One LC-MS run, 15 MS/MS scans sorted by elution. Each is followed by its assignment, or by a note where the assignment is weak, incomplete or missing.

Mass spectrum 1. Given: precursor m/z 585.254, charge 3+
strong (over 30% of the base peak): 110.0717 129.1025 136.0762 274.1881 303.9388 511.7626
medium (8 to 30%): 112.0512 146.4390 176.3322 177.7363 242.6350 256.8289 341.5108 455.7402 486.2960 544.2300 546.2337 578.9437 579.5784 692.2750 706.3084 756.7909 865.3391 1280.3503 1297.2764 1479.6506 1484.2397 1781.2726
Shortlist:
  SQGGEDESPLSDKC(+57.02)SR at M+2 (30%)
  SQ(+0.98)GGEDESPLSDKC(+57.02)SR at M+1 (25%)
  KEDGGEYQYEDHQR (15%)
Neutral mass: 1752.740 Da (M+2 peak)
Peak identities under the best match: 1479.6506 -> y13

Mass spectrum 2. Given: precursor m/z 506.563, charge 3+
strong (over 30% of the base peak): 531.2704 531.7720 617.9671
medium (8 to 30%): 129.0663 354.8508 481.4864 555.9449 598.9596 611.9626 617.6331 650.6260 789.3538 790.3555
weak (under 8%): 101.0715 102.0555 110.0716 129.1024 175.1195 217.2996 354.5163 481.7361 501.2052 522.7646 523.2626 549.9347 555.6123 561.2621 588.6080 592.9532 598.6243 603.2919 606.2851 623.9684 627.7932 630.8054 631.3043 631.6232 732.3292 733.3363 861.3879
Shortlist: no confident match
Neutral mass: 1516.667 Da

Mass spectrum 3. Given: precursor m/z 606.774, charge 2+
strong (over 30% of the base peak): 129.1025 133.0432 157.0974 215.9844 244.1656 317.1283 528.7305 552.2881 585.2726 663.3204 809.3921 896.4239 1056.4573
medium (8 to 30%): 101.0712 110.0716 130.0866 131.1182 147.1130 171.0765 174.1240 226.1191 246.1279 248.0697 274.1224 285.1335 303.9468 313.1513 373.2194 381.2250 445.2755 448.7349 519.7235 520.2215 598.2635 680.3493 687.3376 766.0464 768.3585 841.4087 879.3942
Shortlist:
  (+43.01)-LC(+57.02)SEQGNHPK (85%)
Mods: carbamylation on the N-terminus and carbamidomethylation on C2 | Molecular formula: C48H77N17O18S | Explained intensity: 73% | Neutral mass: 1211.533 Da | Order not shown by the fragments: G6-N7
Peak identities: 101.0712 -> imm Q, 110.0716 -> imm H, 129.1025 -> a1, 130.0866 -> y1-NH3, 133.0432 -> imm C(cam), 147.1130 -> y1, 157.0974 -> b1, 244.1656 -> y2, 248.0697 -> internal C(+57.02)S, 317.1283 -> b2, 381.2250 -> y3, 519.7235 -> y9-H2O++, 520.2215 -> y9-NH3++, 528.7305 -> y9++, 552.2881 -> y5, 598.2635 -> p-NH3++, 663.3204 -> y6-NH3, 680.3493 -> y6, 809.3921 -> y7, 879.3942 -> y8-NH3, 896.4239 -> y8, 1056.4573 -> y9

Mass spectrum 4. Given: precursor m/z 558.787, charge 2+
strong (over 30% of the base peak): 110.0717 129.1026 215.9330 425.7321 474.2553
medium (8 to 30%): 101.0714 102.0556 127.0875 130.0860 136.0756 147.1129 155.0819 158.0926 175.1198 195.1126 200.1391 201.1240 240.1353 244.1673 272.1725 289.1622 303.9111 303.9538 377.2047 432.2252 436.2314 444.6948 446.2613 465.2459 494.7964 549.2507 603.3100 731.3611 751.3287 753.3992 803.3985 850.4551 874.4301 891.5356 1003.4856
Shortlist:
  ISNAQN(+0.98)AELR (75%)
Neutral mass: 1115.559 Da
Peak identities: 101.0714 -> imm Q, 102.0556 -> imm E, 158.0926 -> y1-NH3, 175.1198 -> y1, 201.1240 -> b2, 603.3100 -> y5, 731.3611 -> y6, 1003.4856 -> y9

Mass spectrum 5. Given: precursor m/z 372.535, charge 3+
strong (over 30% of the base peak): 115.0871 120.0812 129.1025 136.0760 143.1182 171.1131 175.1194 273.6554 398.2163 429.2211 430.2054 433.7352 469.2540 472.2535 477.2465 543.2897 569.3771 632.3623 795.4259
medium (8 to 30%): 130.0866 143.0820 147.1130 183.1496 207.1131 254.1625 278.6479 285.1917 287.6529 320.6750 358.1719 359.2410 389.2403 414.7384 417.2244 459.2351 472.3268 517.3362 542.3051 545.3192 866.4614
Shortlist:
  FKGGSPLNT(-18.01)GR (35%)
Neutral mass: 1114.583 Da
Peak identities: 120.0812 -> imm F, 175.1194 -> y1, 278.6479 -> b6-H2O++, 287.6529 -> b6++, 429.2211 -> y4, 433.7352 -> b9-H2O++, 459.2351 -> b5-H2O, 477.2465 -> b5, 542.3051 -> y5, 866.4614 -> b9-H2O

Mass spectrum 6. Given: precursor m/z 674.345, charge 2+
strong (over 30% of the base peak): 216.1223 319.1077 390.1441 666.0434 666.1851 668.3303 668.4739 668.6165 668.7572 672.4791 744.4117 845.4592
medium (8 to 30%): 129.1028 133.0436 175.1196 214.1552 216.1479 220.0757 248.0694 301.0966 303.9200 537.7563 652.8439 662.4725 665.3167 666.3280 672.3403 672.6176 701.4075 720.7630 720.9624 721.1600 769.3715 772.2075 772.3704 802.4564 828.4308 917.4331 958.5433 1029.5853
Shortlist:
  C(+57.02)SAAITGK(+43.01)NQVR (70%)
Neutral mass: 1346.675 Da
Peak identities: 133.0436 -> a1, 175.1196 -> y1, 220.0757 -> a2, 248.0694 -> b2, 301.0966 -> b3-H2O, 319.1077 -> b3, 390.1441 -> b4, 537.7563 -> b10++, 744.4117 -> y6, 828.4308 -> y7-NH3, 845.4592 -> y7, 958.5433 -> y8, 1029.5853 -> y9

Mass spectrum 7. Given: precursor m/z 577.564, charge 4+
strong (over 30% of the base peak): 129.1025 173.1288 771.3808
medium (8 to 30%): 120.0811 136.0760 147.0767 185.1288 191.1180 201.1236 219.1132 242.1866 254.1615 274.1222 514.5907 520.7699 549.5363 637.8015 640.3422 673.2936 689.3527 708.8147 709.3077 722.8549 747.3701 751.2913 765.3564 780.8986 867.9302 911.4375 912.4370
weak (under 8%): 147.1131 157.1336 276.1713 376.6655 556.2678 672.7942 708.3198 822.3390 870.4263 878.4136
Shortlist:
  IKAFLSSPEHVNRPINGN(+0.98)GKQ (25%)
  IKAFLSSPEHVNRPIN(+0.98)GNGKQ (20%)
The doubt is over which residue is modified.
Neutral mass: 2306.227 Da
Peak identities under the best match: 120.0811 -> imm F, 147.0767 -> y1, 242.1866 -> b2, 689.3527 -> y19+++, 780.8986 -> y14++, 867.9302 -> y16++

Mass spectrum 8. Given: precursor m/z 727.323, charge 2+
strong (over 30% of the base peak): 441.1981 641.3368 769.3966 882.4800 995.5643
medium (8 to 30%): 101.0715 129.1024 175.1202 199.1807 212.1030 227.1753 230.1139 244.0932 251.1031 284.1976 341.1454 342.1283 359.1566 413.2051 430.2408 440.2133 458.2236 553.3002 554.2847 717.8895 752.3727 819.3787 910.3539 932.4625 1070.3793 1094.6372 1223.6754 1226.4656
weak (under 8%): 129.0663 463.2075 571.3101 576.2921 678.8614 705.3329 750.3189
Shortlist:
  DYN(+0.98)QLNELQC(+57.02)R (80%)
  DYNQ(+0.98)LNELQC(+57.02)R (5%)
The doubt is over which residue is modified.
Neutral mass: 1452.631 Da
Peak identities under the best match: 101.0715 -> imm Q, 175.1202 -> y1, 251.1031 -> a2, 458.2236 -> y7-NH3++, 463.2075 -> y3, 576.2921 -> y4, 705.3329 -> y5, 819.3787 -> y6, 932.4625 -> y7

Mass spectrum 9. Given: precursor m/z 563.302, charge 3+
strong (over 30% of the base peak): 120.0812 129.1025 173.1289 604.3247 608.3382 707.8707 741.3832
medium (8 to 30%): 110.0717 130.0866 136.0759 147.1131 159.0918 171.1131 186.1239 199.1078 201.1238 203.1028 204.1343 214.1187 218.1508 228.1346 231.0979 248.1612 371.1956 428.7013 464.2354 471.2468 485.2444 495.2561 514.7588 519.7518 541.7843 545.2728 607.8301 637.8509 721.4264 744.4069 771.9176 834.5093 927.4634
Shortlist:
  TVNVVQFEPN(+0.98)KGAVGK (40%)
  TVN(+0.98)VVQFEPNKGAVGK (10%)
  TVNVVQ(+0.98)FEPNKGAVGK (10%)
The doubt is over which residue is modified.
Neutral mass: 1686.884 Da
Peak identities under the best match: 120.0812 -> imm F, 129.1025 -> y1-H2O, 130.0866 -> y1-NH3, 147.1131 -> y1, 173.1289 -> a2, 186.1239 -> y2-H2O, 201.1238 -> b2, 204.1343 -> y2, 228.1346 -> internal GAV, 744.4069 -> y14++

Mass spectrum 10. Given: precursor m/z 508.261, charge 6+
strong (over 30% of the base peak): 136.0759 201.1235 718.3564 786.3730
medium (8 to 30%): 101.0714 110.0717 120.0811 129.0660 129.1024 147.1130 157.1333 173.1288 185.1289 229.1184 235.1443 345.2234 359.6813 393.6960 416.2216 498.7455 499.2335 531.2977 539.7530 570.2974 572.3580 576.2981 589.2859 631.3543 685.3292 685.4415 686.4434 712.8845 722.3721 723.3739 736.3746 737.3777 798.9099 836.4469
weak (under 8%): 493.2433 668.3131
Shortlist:
  GADINAPDKHHITP(+15.99)LLSAVYEGHVSC(+57.02)VK (20%)
  GADINAP(+15.99)DKHHITPLLSAVYEGHVSC(+57.02)VK (15%)
The doubt is over which residue is modified.
Neutral mass: 3043.522 Da
Peak identities under the best match: 101.0714 -> a2, 110.0717 -> imm H, 129.0660 -> b2, 129.1024 -> y1-H2O, 136.0759 -> imm Y, 147.1130 -> y1, 393.6960 -> y7++, 493.2433 -> y4, 539.7530 -> y9++, 589.2859 -> y10++, 798.9099 -> b15++

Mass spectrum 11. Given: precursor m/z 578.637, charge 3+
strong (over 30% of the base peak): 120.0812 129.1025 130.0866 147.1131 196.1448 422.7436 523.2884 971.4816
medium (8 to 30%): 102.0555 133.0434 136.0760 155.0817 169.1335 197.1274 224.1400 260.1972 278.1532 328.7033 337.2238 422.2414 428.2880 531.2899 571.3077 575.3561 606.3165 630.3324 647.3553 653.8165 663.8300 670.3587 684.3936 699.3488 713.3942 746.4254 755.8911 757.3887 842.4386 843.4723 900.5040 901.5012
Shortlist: not identified
Neutral mass: 1732.889 Da

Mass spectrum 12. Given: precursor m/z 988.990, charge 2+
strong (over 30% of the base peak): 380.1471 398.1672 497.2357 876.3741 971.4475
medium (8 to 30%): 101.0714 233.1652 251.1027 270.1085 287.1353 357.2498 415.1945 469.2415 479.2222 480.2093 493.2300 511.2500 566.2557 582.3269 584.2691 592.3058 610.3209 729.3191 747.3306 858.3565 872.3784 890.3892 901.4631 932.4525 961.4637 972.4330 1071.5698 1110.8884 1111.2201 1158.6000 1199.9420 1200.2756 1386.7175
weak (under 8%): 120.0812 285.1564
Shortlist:
  IFN(+0.98)SGADLSGITEENAPLK (85%)
Mods: deamidation on N3 | Molecular formula: C86H137N21O32 | Explained intensity: 14% | Neutral mass: 1975.965 Da | Order not shown by the fragments: F2-A6, D7-L8, G10-I11, T12-A16, P17-K19
Peak identities: 120.0812 -> imm F, 233.1652 -> a2, 357.2498 -> y3, 901.4631 -> y8, 932.4525 -> y18++, 1071.5698 -> y10, 1158.6000 -> y11, 1386.7175 -> y13

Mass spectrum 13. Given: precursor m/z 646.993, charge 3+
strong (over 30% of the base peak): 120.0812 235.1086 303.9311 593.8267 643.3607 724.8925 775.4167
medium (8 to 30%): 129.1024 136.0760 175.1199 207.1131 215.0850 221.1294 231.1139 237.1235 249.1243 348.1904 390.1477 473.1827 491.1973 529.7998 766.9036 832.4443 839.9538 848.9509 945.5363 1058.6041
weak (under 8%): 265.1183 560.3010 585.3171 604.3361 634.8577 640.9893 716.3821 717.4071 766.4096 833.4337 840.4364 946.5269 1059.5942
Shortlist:
  C(+39.99)VFTYVQSLYNHLRR (75%)
Neutral mass: 1937.957 Da
Peak identities: 120.0812 -> imm F, 136.0760 -> imm Y, 175.1199 -> y1, 215.0850 -> a2, 221.1294 -> internal FT-CO, 231.1139 -> internal FT-H2O, 237.1235 -> internal TY-CO, 249.1243 -> internal FT, 265.1183 -> internal TY, 348.1904 -> internal VFT, 390.1477 -> b3, 473.1827 -> b4-H2O, 491.1973 -> b4, 529.7998 -> y8++, 585.3171 -> y9-NH3++, 593.8267 -> y9++, 640.9893 -> p-H2O+++, 643.3607 -> y10++, 716.3821 -> y11-NH3++, 724.8925 -> y11++, 766.4096 -> y12-H2O++, 766.9036 -> y12-NH3++, 775.4167 -> y12++, 839.9538 -> y13-H2O++, 840.4364 -> y13-NH3++, 848.9509 -> y13++

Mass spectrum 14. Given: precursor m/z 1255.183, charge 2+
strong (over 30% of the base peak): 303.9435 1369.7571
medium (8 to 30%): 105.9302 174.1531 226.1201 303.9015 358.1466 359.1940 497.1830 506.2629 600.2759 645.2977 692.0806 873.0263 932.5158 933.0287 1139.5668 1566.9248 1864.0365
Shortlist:
  GC(+57.02)VGLSAPQLGVPLQVLALEFPDK at M+1 (60%)
Neutral mass: 2508.351 Da (M+1 peak)
Peak identities: 359.1940 -> y3, 506.2629 -> y4, 645.2977 -> b7, 932.5158 -> y8, 1139.5668 -> b12, 1369.7571 -> y12, 1864.0365 -> y17

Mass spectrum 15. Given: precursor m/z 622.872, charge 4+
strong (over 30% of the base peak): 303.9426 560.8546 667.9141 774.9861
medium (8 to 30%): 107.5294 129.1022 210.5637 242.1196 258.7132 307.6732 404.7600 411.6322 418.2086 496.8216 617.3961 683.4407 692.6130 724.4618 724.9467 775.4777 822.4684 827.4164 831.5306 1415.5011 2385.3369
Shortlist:
  KAN(+0.98)GVVQELTLTLQALGLPRPLR (85%)
Mods: deamidation on N3 | Molecular formula: C111H194N32O32 | Explained intensity: 45% | Neutral mass: 2487.459 Da | Order not shown by the fragments: K1-E8, A15-L16, G17-R23
Peak identities: 404.7600 -> y7++, 496.8216 -> y9++, 560.8546 -> y10++, 617.3961 -> y11++, 667.9141 -> y12++, 724.4618 -> y13++, 774.9861 -> y14++, 827.4164 -> b8, 831.5306 -> y15++

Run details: Sample organism: Mus musculus. Sample details: genotype: wild type; health: healthy. Enzyme used for proteolysis: trypsin. Instrument: Q Exactive HF-X (fragmentation by HCD).